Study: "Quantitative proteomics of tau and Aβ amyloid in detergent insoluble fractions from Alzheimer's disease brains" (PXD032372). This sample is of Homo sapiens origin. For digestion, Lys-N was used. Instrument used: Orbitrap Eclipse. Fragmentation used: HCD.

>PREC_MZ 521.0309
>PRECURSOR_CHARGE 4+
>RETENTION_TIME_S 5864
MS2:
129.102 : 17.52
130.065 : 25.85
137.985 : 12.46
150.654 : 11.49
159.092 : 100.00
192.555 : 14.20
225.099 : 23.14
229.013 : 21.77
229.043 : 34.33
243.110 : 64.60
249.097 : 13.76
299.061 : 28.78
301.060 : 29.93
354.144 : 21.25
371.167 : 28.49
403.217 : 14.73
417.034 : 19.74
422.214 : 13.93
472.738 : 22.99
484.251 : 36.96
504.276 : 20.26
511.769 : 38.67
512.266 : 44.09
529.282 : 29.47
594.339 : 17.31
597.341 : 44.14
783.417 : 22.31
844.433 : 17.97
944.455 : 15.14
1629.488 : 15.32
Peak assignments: y2 at 243.11; y3 at 371.17; y4 at 484.25; y5 at 597.34; y6 at 783.42; b7++ at 422.21; b9++ at 529.28; y2-H2O at 225.10; y3-NH3 at 354.14; y8-NH3++ at 504.28; imm(W) at 159.09
Assignment: KEKDNIDITLQWLIQHS
Probability correct: 0.90
Runners-up: none
Formula: C93H149N25O29
Theoretical neutral mass: 2080.0953 Da
Error: -0.4 ppm
Matched intensity: 49%
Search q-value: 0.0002
Neutral mass: 2080.094 Da